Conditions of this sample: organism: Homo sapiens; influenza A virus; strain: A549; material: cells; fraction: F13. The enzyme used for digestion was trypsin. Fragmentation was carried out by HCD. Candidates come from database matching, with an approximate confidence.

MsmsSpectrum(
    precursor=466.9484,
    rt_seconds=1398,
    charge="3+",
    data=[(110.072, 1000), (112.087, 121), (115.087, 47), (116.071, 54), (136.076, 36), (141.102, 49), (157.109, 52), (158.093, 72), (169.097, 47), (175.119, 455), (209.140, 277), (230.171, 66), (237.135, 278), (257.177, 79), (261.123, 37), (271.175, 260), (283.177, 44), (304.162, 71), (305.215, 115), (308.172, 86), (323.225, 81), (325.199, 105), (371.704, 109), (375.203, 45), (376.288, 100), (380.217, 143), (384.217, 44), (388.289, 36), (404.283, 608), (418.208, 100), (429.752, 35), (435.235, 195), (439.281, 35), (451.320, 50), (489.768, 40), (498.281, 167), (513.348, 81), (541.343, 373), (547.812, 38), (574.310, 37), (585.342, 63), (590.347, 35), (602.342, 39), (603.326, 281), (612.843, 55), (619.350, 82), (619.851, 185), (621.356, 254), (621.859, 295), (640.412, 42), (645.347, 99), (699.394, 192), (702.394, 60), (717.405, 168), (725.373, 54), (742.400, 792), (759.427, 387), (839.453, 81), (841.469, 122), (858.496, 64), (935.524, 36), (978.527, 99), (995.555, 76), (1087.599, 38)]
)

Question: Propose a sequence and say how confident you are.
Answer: [+304.2071]-VHVPARPYR
Confidence: firm

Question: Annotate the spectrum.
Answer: 175.119 is y1 | 435.235 is y3 | 759.427 is y6 | 380.217 is y6^2 | 858.496 is y7 | 429.752 is y7^2 | 995.555 is y8 | 498.281 is y8^2 | 404.283 is b1 | 541.343 is b2 | 271.175 is b2^2 | 640.412 is b3 | 157.109 is y1-H2O | 158.093 is y1-NH3 | 418.208 is y3-NH3 | 574.310 is y4-NH3 | 645.347 is y5-NH3 | 742.400 is y6-NH3 | 371.704 is y6-NH3^2 | 841.469 is y7-NH3 | 978.527 is y8-NH3 | 489.768 is y8-NH3^2 | 376.288 is a1 | 513.348 is a2 | 141.102 is int(PA-CO) | 169.097 is int(PA) | 209.140 is int(HV-CO) | 237.135 is int(HV) | 261.123 is int(PY) | 325.199 is int(PAR) | 110.072 is imm(H) | 112.087 is imm(R-NH3) | 136.076 is imm(Y) | 305.215 is whole tag

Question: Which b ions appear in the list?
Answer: b1, b2 and b3.

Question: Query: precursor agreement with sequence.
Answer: Compared with the calculated m/z (466.9478), the error amounts to +1.2 ppm.

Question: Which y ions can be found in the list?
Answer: y1, y3, y6, y7 and y8.